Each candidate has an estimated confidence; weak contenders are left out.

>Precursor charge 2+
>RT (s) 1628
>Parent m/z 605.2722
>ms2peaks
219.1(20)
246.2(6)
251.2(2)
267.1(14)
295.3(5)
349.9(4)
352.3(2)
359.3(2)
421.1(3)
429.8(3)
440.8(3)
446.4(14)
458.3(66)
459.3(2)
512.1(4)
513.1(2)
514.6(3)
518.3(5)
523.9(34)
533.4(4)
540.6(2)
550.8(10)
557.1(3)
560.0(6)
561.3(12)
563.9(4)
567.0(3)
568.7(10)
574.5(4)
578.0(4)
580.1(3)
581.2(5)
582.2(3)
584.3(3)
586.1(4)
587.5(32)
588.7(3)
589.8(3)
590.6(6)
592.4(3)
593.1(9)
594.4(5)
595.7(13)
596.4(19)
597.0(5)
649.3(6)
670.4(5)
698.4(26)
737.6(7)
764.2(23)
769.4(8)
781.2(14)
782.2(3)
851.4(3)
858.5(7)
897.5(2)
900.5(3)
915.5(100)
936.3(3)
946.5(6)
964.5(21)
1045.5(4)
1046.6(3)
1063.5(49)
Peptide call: YMGC(cam)HDSIVK, 0.99
Formula: C51H80N14O16S2
Calculated monoisotopic mass: 1208.5318 Da
Precursor mass error: -1.6 ppm
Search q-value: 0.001
Organism: Saccharomyces cerevisiae
Measured neutral mass: 1208.530 Da
Order not shown by the fragments: none
Ions assigned: {"y8": 915.5, "y8++": 458.3, "b9": 1063.5, "y9++": 523.9, "y6": 698.4, "b6": 764.2, "b8": 964.5, "precursor-H2O++": 596.4, "a2": 267.1, "y4": 446.4, "y5": 561.3, "y7": 858.5, "b5": 649.3, "y2": 246.2, "b2": 295.3, "b9-H2O": 1045.5, "b4": 512.1, "b7": 851.4, "y7++": 429.8, "b3": 352.3, "y8-H2O": 897.5, "y3": 359.3}

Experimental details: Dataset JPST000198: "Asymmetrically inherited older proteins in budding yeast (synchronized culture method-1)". Source species: Saccharomyces cerevisiae. Proteins were proteolysed with trypsin. Note that the instrument was LTQ Orbitrap. Expect fragment mass errors of up to 0.5 m/z.